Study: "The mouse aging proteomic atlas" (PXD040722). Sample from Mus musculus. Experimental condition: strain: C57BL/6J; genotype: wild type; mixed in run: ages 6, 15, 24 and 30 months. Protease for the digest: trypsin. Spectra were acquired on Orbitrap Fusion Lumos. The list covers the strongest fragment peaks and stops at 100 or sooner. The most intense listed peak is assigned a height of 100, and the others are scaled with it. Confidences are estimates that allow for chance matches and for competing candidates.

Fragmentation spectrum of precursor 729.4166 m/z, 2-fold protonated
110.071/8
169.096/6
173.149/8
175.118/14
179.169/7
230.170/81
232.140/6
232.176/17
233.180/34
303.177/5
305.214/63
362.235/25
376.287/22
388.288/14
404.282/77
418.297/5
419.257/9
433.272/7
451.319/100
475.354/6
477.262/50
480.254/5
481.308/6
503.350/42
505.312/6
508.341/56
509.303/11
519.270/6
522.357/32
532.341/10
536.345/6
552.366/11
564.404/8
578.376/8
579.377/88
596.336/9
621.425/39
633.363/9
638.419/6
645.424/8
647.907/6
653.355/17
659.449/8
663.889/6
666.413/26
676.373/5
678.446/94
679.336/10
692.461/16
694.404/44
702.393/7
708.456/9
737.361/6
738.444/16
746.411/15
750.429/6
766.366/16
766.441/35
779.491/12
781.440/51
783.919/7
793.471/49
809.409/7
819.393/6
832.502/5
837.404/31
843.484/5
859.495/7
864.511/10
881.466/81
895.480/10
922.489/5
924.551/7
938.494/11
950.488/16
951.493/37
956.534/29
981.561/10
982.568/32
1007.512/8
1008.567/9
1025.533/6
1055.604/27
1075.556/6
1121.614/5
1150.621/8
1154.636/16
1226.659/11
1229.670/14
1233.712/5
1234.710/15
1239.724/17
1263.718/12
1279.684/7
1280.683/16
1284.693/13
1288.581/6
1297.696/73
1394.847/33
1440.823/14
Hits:
* (tmtpro)-GDW(ox)SALGK(tmtpro) | probable, 90%
Theoretical neutral mass: 1456.8171 Da
Error: +1.0 ppm
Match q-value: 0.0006
Taxon: Mus musculus
Neutral mass: 1456.819 Da
Residues whose order the peaks leave open: none
Matched peaks: y1 (451.32), tag ion (305.21), y2 (508.34), b2 (477.26), y3 (621.43), b5 (837.40), b1 (362.24), b6 (950.49), b4 (766.37), y4 (692.46), y5 (779.49), y6 (981.56), b3 (679.34), b7 (1007.51), a5 (809.41), b5-H2O (819.39), a6 (922.49)